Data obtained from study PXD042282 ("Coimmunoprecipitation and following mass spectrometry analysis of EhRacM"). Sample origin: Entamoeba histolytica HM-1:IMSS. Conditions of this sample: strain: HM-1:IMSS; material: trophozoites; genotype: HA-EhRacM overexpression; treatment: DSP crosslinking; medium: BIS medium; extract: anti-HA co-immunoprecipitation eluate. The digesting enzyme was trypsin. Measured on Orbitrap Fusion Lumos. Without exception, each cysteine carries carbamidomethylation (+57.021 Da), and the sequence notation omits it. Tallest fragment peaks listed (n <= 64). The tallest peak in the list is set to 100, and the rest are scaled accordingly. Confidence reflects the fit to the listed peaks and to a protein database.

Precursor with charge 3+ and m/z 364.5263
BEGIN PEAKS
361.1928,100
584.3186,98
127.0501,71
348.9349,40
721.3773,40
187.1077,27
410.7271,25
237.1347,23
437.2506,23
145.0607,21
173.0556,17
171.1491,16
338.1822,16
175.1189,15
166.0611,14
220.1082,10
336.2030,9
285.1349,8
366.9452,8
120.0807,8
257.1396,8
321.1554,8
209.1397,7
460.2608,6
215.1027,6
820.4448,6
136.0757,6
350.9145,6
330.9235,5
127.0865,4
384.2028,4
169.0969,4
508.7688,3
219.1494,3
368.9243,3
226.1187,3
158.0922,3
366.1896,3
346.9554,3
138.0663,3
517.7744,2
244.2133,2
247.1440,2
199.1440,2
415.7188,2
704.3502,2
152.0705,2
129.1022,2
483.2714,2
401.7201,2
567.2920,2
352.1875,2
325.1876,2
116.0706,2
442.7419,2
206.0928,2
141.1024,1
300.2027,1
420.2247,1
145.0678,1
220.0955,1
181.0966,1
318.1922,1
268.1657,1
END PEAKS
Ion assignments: 120.0807 imm(F), 136.0757 imm(Y), 145.0607 a2+, 158.0922 y1-NH3+, 171.1491 internal VV-CO, 173.0556 b2+, 175.1189 y1+, 187.1077 internal DV-CO, 199.1440 internal VV, 209.1397 internal VH-CO, 215.1027 internal DV, 219.1494 internal FV-CO, 237.1347 internal VH, 247.1440 internal FV, 257.1396 internal HF-CO, 285.1349 internal HF, 321.1554 y2-NH3+, 336.2030 internal VVH, 338.1822 y2+, 361.1928 y5++, 384.2028 internal VHF, 410.7271 y6++, 420.2247 y3-NH3+, 437.2506 y3+, 460.2608 y7++, 483.2714 internal VVHF, 508.7688 y8-H2O++, 517.7744 y8++, 567.2920 y4-NH3+, 584.3186 y4+, 704.3502 y5-NH3+, 721.3773 y5+, 820.4448 y6+
Call: GDVVHFVYR - 99%
Mods: none | Molecular formula: C51H74N14O13 | Theoretical neutral mass: 1090.5560 Da | Precursor error: +1.0 ppm | Share of listed intensity explained: 72% | Backbone bonds with an ion: 8 of 8 | Measured neutral mass: 1090.557 Da | Stretches of unproven order: none